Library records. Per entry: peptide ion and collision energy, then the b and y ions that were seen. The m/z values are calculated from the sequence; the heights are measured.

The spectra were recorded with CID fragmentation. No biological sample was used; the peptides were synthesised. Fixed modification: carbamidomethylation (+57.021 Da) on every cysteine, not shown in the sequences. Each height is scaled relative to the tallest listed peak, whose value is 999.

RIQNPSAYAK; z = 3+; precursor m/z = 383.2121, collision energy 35
135.60 42 b2²⁺
147.11 250 y1
199.63 999 b3²⁺
226.63 83 y4²⁺
256.65 166 b4²⁺
270.19 83 b2
318.67 583 y6²⁺
348.69 416 b6²⁺
375.69 125 y7²⁺
398.25 208 b3
452.25 874 y4
465.74 83 b8²⁺
496.26 83 y9²⁺
501.26 458 b9²⁺
512.29 458 b4
539.28 125 y5
636.34 208 y6

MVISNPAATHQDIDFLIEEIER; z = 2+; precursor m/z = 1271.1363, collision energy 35
545.28 30 b5
546.29 60 y4
642.33 50 b6
675.33 140 y5
696.36 60 y11²⁺
713.37 50 b7
747.36 40 b14²⁺
760.39 20 y12²⁺
784.40 50 b8
788.41 150 y6
820.89 50 b15²⁺
828.92 80 y13²⁺
879.44 60 y14²⁺
885.45 60 b9
901.50 150 y7
914.96 40 y15²⁺
933.97 20 b17²⁺
950.48 40 y16²⁺
999.00 999 y17²⁺
1022.51 200 b10
1048.57 969 y8
1056.02 190 y18²⁺
1099.54 210 y19²⁺
1150.57 200 b11
1156.08 230 y20²⁺
1163.59 370 y9
1205.62 140 y21²⁺
1276.68 190 y10
1378.68 250 b13
1391.71 390 y11
1493.71 529 b14
1519.76 300 y12
1640.77 70 b15
1656.82 699 y13
1753.86 140 b16
1757.87 579 y14
1828.91 200 y15
1866.94 110 b17
1899.94 70 y16
1995.98 130 b18
1997.00 340 y17

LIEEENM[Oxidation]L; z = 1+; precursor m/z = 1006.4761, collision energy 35
356.22 10 b3
393.18 180 y3
485.26 90 b4
522.22 100 y4
614.30 230 b5
651.27 170 y5
728.35 340 b6
780.31 420 y6
875.38 999 b7
893.39 70 y7

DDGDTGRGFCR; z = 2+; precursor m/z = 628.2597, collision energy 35
376.68 10 y6²⁺
427.21 989 y7²⁺
482.22 10 y3
504.16 20 b5
513.23 999 y9²⁺
539.24 60 y4
570.75 619 y10²⁺
717.28 20 b7
1081.40 20 b10

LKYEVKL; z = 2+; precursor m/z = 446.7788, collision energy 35
132.10 30 y1
242.19 220 b2
260.20 80 y2
359.27 200 y3
381.23 220 b6²⁺
390.24 440 y6²⁺
405.25 50 b3
488.31 60 y4
534.29 100 b4
633.36 200 b5
651.37 999 y5
761.46 130 b6
779.47 90 y6

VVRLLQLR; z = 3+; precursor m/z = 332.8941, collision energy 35
175.12 20 y1
199.14 100 b2
208.63 10 y3²⁺
234.67 20 b4²⁺
288.20 130 y2
291.21 100 b5²⁺
355.25 80 b3
399.77 999 y6²⁺
416.26 230 y3
449.30 529 y7²⁺
468.33 20 b4
581.41 30 b5

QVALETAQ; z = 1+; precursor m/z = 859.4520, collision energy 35
299.17 30 b3
319.16 30 y3
412.26 110 b4
448.20 100 y4
541.30 270 b5
561.29 210 y5
632.33 180 y6
642.35 270 b6
713.38 999 b7
731.39 30 y7